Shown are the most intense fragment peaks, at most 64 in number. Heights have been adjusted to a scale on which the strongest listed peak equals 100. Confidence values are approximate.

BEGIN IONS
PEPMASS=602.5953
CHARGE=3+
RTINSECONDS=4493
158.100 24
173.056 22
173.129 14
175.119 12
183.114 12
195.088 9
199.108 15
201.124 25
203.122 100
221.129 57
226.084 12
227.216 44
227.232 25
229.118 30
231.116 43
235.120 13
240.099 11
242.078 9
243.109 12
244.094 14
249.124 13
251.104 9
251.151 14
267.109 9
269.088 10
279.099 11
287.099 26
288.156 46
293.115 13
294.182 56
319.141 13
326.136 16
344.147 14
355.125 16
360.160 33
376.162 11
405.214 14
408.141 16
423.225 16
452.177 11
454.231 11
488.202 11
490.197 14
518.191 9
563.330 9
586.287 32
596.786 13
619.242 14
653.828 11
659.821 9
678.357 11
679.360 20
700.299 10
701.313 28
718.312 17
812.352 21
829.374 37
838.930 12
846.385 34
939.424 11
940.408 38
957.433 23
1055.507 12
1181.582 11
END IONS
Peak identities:
203.122 a2
231.116 b2
294.182 y2
326.136 int. EVD-H2O
344.147 int. EVD
360.160 b3
405.214 y3-H2O
408.141 int. DYE
423.225 y3
586.287 y4
700.299 b7-H2O
701.313 y5
718.312 b7
812.352 y6-NH3
829.374 y6
939.424 y7-H2O
940.408 y7-NH3
957.433 y7
Proposed sequence: MVEVDSGMQQDYEFK (99%)
Modified residues: none
Theoretical neutral mass: 1804.7648 Da
Backbone bonds with an ion: 9 of 14
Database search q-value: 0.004
Protein match: Lamin-B2 (lmnb2, B3DFN3)
Neutral mass: 1804.764 Da
Stretches of unproven order: M1-V2, V4-G7, F14-K15

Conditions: The sample was sourced from Danio rerio. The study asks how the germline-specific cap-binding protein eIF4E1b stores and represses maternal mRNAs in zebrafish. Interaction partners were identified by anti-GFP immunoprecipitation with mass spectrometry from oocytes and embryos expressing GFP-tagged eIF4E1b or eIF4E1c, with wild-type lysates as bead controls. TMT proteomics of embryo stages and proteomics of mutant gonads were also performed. The proteins were cleaved with trypsin. Acquired with HCD fragmentation.